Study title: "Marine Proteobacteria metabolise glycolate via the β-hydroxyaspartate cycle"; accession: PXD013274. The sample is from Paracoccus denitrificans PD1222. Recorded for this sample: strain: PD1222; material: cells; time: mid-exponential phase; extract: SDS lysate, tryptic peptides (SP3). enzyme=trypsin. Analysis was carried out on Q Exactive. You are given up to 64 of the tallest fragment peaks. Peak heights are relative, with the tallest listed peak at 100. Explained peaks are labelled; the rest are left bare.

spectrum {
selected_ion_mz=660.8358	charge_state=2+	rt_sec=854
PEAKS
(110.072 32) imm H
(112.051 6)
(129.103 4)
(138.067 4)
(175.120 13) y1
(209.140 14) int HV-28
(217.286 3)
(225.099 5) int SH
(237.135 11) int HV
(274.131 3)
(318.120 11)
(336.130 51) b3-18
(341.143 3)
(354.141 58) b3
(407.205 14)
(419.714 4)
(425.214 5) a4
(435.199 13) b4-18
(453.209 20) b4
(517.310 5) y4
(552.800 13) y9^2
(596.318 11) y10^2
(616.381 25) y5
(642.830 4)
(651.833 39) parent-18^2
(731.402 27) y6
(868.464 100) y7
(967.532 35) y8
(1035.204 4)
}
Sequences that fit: {"ESHVHDVQITR": "very strong"}
Modifications: none; Calculated mass: 1319.6582 Da; Error: -0.9 ppm; Bonds covered: 8 of 10; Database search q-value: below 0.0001; Order not shown by the fragments: Q8-T10